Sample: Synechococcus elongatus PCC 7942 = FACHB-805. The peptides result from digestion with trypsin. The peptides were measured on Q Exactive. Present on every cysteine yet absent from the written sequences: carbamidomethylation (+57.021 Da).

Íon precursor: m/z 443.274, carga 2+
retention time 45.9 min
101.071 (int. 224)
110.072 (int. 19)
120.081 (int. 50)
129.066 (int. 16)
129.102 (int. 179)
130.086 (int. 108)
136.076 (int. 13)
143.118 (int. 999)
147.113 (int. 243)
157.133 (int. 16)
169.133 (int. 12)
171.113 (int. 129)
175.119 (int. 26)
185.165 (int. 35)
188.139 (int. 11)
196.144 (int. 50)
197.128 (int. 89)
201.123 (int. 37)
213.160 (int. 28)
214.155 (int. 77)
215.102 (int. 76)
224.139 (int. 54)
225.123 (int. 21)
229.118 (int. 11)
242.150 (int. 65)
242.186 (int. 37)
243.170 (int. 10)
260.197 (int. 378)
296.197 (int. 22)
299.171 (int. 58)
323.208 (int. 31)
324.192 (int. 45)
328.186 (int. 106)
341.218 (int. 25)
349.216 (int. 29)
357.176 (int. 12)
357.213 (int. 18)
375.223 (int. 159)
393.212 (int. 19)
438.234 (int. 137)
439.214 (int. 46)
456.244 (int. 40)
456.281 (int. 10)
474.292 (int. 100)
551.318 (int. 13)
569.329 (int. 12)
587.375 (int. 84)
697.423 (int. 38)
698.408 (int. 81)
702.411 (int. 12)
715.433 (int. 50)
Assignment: GIQLVDLK (99%)
Mods: none | Elemental formula: C40H72N10O12 | Calculated mass: 884.5331 Da | Share of listed intensity explained: 83% | Backbone bonds with an ion: 6 of 7 | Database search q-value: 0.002 | Order not shown by the fragments: G1-I2
Peak labels: 143.118 = a2, 260.197 = y2, 147.113 = y1, 101.071 = Q immonium, 129.102 = y1-18, 375.223 = y3, 171.113 = b2, 130.086 = y1-17, 328.186 = int(LVD), 474.292 = y4, 587.375 = y5, 698.408 = y6-17, 214.155 = int(IQ-28), 215.102 = int(VD), 242.150 = int(IQ), 299.171 = b3, 715.433 = y6, 456.244 = int(QLVD), 697.423 = y6-18, 242.186 = y2-18, 201.123 = int(DL-28), 185.165 = int(LV-28), 349.216 = y6-18^2, 213.160 = int(LV), 341.218 = int(QLV), 357.213 = y3-18, 229.118 = int(DL), 456.281 = y4-18, 243.170 = y2-17